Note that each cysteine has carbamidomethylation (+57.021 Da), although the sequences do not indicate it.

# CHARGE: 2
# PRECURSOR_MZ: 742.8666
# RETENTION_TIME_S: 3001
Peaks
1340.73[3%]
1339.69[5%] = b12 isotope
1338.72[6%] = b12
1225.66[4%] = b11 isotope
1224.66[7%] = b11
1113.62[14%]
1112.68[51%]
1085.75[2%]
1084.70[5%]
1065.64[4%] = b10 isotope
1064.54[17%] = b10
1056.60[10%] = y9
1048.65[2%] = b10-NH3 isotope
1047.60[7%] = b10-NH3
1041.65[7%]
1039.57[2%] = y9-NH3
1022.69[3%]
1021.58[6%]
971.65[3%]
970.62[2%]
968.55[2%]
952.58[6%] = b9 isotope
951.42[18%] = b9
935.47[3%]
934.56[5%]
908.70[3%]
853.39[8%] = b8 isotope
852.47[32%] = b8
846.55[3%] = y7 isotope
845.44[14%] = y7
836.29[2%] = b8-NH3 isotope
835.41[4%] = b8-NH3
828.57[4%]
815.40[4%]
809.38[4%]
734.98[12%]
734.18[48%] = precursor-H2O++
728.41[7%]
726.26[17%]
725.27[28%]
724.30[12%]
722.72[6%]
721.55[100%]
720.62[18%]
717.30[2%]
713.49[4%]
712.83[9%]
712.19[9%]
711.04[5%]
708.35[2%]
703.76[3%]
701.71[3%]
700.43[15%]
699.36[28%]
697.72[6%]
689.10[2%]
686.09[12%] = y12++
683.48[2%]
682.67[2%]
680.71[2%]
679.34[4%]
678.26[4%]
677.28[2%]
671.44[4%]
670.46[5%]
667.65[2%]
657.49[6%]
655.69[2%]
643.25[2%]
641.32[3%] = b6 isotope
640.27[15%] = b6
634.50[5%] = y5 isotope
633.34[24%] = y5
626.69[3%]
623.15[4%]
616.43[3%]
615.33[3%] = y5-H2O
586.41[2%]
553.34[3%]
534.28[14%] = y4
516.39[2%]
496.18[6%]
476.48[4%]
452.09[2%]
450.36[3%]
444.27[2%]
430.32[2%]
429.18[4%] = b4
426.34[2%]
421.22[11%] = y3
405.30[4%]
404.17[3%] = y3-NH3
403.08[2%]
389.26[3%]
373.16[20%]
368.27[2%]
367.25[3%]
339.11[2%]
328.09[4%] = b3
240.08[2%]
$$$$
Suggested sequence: [+43.0058]-AGRTPNPDVLCNK
Est. probability: 0.80
Alternative assignments: nothing close
Neutral mass: 1483.719 Da

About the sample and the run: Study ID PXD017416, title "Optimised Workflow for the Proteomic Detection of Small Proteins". Source organism: Bacillus subtilis subsp. subtilis str. 168. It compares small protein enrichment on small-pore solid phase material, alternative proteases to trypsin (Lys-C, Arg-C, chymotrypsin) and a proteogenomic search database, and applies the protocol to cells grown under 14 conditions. Recorded for this sample: strain: 168 trp+; material: cells; extract: Lys-C digest; method: LTQ Orbitrap Elite, CID. Proteins were proteolysed with trypsin. The method of fragmentation was CID. Fragment masses are of low resolution, good to about 0.5 m/z.